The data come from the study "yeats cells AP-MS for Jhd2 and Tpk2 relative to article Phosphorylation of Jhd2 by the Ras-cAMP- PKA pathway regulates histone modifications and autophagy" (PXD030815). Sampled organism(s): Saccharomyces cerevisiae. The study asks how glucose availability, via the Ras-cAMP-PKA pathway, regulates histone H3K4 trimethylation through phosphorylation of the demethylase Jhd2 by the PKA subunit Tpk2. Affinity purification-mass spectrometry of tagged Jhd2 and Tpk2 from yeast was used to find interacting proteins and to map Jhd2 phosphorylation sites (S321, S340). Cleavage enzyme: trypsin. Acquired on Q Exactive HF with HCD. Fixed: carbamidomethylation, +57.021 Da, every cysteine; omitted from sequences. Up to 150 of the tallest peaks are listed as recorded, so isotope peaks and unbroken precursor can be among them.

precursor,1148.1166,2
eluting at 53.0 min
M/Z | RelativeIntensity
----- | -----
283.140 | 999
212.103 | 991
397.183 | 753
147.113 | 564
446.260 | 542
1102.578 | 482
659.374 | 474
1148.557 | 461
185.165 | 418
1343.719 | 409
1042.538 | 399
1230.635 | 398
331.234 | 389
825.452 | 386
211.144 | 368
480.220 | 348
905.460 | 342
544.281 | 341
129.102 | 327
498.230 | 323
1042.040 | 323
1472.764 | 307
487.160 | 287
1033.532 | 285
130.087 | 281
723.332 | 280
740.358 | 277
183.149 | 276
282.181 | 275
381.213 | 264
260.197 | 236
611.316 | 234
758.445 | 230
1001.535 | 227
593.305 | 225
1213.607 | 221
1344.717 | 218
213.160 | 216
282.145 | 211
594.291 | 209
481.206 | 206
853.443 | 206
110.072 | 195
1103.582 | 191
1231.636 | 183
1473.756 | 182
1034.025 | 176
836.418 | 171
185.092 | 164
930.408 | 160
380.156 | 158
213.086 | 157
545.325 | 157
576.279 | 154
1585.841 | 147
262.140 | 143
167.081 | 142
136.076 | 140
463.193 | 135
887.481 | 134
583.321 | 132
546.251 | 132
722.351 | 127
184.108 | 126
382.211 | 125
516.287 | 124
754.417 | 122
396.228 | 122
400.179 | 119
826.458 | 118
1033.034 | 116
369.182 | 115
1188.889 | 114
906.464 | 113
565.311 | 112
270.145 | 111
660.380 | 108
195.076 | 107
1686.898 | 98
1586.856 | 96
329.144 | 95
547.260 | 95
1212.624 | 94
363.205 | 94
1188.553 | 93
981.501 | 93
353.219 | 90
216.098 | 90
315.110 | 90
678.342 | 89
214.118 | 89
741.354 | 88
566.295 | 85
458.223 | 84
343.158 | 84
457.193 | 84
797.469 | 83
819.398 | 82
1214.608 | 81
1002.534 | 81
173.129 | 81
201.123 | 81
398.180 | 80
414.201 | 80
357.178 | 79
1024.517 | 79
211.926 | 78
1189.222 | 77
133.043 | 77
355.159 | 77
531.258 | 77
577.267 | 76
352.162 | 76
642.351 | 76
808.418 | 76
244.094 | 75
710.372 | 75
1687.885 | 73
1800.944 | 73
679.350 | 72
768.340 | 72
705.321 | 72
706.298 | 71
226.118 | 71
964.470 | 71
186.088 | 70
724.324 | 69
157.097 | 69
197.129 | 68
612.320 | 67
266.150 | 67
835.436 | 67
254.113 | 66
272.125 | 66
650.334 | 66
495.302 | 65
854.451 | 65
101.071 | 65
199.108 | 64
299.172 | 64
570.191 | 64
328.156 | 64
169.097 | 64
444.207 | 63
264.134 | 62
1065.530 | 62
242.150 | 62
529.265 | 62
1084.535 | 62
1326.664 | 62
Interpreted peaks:
imm Q 101.071
y1-H2O 129.102
y1-NH3 130.087
y1 147.113
a2 185.165
b2 213.160
y2 260.197
internal PNA 283.140
internal NVD 329.144
y3 331.234
internal VPNA 382.211
internal PNAN 397.183
internal TNEV 444.207
y4 446.260
internal NTLE 458.223
internal PNANT 498.230
y5 545.325
internal PNANTL 611.316
internal PNANTL M+1 612.320
y6-NH3 642.351
y6 659.374
y6 M+1 660.380
y7 758.445
y15-NH3²⁺ 835.436
y8 887.481
y9 1001.535
y9 M+1 1002.534
y19-H2O²⁺ 1033.034
y19-NH3²⁺ 1033.532
y19-NH3²⁺ M+1 1034.025
y19²⁺ 1042.040
y19²⁺ M+1 1042.538
y10 1102.578
y10 M+1 1103.582
y11-H2O 1212.624
y11-NH3 1213.607
y11-NH3 M+1 1214.608
y11 1230.635
y11 M+1 1231.636
y12 1343.719
y12 M+1 1344.717
y13 1472.764
y13 M+1 1473.756
y14 1585.841
y14 M+1 1586.856
y15 1686.898
y16 1800.944
Peptide call: IVPNANTLELQTNEVNVDAIK - firm, 99%
Mods: none
Calculated mass: 2294.2118 Da
Precursor error: +3.0 ppm
Bonds covered: 17 of 20
Protein: ATP-dependent RNA helicase DBP5 (DBP5, P20449)
Location: 285-305
Species: Saccharomyces cerevisiae
Observed mass: 2294.219 Da